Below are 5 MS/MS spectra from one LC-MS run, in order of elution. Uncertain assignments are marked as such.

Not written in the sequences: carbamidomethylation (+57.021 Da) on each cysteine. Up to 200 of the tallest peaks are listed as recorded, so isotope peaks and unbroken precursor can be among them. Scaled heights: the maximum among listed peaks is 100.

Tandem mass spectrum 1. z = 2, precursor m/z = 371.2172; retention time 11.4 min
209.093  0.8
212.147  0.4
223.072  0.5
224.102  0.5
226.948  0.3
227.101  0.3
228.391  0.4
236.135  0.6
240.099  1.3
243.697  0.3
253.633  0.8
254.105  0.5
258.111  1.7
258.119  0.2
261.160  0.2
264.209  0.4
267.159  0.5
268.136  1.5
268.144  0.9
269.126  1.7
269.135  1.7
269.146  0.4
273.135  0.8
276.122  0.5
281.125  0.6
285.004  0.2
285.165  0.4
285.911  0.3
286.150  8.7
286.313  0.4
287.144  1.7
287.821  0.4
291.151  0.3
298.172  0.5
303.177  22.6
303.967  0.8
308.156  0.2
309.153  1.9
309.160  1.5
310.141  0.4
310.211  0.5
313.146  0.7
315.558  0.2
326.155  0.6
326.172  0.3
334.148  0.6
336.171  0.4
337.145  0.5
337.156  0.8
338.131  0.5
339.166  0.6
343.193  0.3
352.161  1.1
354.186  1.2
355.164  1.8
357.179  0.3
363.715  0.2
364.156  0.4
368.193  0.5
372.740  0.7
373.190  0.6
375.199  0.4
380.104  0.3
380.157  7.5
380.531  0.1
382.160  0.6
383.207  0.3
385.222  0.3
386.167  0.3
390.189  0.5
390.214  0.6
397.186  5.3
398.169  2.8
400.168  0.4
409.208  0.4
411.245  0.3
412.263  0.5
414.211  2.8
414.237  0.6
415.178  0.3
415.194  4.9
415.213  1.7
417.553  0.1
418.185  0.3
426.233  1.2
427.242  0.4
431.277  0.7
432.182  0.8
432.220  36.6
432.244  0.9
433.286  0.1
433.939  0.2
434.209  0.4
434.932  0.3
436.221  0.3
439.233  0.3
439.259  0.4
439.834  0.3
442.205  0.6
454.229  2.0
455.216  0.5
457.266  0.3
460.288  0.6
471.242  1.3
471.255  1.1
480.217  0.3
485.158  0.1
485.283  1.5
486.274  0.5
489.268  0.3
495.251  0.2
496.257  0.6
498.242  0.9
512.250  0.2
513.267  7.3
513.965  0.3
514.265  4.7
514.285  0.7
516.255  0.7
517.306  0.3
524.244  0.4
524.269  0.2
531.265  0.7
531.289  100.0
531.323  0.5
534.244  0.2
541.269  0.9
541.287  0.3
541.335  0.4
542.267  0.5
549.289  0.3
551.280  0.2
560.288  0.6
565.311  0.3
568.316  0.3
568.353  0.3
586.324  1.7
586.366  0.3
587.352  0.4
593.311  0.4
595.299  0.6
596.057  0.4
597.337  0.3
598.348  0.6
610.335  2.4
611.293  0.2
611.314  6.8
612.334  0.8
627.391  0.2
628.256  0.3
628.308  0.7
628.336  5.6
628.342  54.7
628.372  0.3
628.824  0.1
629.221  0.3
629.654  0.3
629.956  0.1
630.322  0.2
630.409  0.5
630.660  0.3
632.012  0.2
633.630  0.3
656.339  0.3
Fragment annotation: none
Assignment: no peptide assigned

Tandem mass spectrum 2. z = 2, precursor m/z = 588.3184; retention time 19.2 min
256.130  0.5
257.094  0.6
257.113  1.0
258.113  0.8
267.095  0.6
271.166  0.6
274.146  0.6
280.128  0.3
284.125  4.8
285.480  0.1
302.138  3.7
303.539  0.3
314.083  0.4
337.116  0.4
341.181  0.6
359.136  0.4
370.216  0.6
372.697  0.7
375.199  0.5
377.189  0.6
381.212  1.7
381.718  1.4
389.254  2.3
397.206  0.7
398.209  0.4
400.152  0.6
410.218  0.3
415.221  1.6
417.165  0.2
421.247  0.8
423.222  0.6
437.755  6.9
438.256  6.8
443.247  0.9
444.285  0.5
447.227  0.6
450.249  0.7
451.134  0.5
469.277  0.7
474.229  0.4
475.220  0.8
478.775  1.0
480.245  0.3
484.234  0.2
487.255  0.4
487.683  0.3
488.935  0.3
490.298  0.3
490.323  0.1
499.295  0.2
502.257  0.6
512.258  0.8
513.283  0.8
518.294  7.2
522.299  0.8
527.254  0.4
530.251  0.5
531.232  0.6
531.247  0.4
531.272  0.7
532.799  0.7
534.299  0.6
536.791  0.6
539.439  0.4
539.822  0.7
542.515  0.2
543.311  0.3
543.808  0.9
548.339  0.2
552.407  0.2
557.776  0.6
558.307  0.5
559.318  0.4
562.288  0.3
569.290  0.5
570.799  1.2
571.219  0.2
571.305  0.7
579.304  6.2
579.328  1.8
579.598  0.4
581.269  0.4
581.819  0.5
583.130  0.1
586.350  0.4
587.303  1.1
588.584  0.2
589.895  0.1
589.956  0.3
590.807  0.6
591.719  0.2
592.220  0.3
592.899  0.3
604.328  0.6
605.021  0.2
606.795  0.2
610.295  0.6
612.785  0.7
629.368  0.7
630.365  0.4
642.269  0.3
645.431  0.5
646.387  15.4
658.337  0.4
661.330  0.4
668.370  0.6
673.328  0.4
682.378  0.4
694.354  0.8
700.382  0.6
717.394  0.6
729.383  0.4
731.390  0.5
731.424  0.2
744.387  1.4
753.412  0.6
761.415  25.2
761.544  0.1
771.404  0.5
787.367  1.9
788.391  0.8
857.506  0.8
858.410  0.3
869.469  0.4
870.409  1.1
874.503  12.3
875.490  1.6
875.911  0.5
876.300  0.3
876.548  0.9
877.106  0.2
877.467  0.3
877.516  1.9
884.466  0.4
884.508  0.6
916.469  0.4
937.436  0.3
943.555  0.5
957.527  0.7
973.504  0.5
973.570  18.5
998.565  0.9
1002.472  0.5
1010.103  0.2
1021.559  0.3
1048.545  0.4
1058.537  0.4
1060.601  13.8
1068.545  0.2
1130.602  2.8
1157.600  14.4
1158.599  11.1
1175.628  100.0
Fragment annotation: none
Assignment: not identified

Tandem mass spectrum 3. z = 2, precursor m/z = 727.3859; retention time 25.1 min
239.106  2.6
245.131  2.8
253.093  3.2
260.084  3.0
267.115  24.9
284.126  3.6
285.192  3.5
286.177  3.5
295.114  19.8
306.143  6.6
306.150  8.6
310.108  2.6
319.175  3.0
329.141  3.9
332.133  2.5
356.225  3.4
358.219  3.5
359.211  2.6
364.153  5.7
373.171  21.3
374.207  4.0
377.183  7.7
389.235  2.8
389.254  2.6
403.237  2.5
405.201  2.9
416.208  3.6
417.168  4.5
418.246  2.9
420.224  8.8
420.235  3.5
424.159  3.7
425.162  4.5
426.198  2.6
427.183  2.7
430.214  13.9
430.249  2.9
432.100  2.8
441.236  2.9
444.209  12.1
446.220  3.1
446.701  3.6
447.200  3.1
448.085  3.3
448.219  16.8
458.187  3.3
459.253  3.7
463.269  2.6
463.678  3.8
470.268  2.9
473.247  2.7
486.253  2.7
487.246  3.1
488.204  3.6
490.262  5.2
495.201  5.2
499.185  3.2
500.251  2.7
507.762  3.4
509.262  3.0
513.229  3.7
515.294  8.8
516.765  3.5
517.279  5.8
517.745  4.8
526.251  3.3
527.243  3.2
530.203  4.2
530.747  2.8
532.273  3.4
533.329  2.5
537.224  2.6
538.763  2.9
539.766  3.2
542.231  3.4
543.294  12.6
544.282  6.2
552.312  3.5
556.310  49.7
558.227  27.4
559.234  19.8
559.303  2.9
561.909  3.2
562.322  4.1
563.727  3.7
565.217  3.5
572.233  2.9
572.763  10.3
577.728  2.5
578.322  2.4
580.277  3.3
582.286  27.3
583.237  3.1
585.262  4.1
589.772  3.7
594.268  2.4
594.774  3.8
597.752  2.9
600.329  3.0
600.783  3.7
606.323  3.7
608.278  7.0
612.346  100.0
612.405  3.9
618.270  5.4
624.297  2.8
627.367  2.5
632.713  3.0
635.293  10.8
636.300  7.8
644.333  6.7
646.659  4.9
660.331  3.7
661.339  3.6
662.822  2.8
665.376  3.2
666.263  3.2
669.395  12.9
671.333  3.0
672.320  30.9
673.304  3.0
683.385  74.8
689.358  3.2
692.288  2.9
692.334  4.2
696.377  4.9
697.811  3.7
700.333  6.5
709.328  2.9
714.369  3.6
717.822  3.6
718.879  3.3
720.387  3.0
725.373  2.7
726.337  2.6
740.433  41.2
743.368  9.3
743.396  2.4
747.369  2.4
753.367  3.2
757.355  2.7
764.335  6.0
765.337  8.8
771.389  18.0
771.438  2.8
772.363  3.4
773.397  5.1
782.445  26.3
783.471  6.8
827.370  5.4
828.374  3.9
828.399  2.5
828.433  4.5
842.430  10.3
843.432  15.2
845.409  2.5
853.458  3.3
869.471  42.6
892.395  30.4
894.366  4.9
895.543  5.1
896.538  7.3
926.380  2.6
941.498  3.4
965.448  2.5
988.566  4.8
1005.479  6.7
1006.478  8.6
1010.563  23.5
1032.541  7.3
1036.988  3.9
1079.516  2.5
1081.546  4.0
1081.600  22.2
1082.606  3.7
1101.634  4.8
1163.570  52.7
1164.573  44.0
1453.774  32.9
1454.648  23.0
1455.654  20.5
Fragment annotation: none
Assignment: unidentified
A peptide near this m/z would explain some peaks: SAFAALQEGQM[Oxidation]QR [z=2] - 306.143 (b3) | 377.183 (b4) | 448.219 (b5) | 635.293 (y5) | 689.358 (b7) | 764.335 (y6) | 892.395 (y7) | 1005.479 (y8)

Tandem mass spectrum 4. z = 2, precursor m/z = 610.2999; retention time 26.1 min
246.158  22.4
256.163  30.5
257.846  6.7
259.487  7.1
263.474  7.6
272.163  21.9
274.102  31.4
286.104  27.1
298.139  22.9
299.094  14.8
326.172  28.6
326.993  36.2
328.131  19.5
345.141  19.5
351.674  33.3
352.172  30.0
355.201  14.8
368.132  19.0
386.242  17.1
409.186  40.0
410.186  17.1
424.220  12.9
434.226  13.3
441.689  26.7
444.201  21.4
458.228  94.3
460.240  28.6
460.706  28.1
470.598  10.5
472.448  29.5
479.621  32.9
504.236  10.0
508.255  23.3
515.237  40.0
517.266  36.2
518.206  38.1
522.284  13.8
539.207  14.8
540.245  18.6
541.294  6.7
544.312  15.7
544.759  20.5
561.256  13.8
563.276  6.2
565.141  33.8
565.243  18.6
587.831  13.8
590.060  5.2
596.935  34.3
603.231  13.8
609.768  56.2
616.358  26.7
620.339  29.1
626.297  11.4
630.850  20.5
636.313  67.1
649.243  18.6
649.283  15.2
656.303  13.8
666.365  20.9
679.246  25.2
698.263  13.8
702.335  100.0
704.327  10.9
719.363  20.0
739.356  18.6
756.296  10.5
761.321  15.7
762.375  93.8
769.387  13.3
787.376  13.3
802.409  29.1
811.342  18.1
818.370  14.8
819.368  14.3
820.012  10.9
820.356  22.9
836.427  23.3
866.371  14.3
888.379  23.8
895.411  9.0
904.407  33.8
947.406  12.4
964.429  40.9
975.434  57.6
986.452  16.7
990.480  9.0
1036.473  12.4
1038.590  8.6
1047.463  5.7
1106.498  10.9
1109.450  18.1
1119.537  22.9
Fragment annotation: none
Assignment: unassigned

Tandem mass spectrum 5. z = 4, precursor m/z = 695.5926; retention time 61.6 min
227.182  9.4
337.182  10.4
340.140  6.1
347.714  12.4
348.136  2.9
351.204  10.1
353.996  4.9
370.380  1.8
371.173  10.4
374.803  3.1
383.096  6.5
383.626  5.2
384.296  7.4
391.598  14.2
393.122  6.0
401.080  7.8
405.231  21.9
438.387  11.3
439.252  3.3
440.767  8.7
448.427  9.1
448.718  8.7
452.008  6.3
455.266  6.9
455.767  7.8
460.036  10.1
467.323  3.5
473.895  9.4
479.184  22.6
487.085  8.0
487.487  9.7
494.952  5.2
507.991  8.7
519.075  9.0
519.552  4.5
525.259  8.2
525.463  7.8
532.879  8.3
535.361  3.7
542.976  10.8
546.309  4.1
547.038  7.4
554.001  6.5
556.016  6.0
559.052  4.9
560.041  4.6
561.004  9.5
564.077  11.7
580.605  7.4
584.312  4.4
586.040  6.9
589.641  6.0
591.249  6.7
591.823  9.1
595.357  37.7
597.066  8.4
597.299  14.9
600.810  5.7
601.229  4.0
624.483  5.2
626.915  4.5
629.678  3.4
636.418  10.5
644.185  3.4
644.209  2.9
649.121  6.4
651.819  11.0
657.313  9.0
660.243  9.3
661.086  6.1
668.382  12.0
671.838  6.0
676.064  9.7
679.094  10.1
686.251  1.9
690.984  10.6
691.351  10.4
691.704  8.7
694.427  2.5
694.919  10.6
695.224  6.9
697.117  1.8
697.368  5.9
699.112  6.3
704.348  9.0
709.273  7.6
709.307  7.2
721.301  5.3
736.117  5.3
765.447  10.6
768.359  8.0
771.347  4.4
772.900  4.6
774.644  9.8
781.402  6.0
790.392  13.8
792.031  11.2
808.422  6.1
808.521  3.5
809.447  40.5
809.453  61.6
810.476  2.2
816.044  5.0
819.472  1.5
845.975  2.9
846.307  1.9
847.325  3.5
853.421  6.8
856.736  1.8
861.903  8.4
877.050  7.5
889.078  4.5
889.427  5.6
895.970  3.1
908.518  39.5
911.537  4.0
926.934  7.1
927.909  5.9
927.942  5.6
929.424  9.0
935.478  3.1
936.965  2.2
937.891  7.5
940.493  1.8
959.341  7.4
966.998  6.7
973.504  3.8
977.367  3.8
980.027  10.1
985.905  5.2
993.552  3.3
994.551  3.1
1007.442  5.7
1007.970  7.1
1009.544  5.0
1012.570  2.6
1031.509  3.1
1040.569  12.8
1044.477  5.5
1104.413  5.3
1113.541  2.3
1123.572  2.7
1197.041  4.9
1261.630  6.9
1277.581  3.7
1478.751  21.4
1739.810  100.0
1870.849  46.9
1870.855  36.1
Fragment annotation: none
Assignment: unassigned
A peptide near this m/z would explain some peaks: LVRPEVDVMCTAFHDNEETFLKK [z=4] - 535.361 (y4) | 595.357 (b5) | 694.427 (b6) | 765.447 (y6) | 809.453 (b7) | 908.518 (b8) | 1739.810 (y14) | 1870.849 (y15)

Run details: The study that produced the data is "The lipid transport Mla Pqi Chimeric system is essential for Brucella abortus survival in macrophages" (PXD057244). The sample under study is from Brucella abortus. Digested with trypsin. What were the spectra measured on? timsTOF Pro.